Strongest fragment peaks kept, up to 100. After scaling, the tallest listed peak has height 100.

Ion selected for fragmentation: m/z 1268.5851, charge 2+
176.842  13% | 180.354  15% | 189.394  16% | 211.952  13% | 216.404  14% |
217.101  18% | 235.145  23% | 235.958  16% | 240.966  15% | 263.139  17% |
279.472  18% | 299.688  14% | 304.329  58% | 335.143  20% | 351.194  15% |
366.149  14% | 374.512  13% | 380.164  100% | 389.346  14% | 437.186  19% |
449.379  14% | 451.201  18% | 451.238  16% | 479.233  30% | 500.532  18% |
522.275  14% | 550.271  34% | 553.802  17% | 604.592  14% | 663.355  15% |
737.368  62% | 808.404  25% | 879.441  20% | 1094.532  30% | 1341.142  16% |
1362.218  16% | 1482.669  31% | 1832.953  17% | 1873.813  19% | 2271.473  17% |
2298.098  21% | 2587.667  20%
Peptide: LCYVALDFEQEMNTAASSSSLEK
Confidence: 90%
Close rivals: none found
Mods: none | Chemical formula: C108H170N26O40S2 | Mass error: +1.9 ppm | Matched intensity: 52% | Precursor neutral mass: 2535.156 Da
Annotated peaks:
| m/z | ion |
|---|---|
| 217.101 | b2 |
| 235.145 | internal YV-CO |
| 263.139 | internal YV |
| 366.149 | internal CYV |
| 380.164 | b3 |
| 437.186 | internal CYVA |
| 451.238 | a4 |
| 479.233 | b4 |
| 522.275 | a5 |
| 550.271 | b5 |
| 663.355 | b6 |
| 737.368 | y7 |
| 808.404 | y8 |
| 879.441 | y9 |
| 1094.532 | y11 |
| 1482.669 | y14 |
| 1873.813 | y17 |

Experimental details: The protease here was trypsin. The data come from Q Exactive.